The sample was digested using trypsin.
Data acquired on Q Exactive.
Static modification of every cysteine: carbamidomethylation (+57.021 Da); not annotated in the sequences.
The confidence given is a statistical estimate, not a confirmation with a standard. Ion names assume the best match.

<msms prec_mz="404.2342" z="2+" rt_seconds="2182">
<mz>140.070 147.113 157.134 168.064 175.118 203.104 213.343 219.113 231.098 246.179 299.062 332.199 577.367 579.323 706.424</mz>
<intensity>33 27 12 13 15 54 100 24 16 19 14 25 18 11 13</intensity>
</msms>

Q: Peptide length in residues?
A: Its length is 7 residues.

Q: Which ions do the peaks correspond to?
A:
147.113 → y1
246.179 → y2
577.367 → y5
706.424 → y6
231.098 → b2
203.104 → a2
332.199 → int(AFL)

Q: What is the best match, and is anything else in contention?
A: TEAFLVK
Probability: 99%
Other contenders: n/a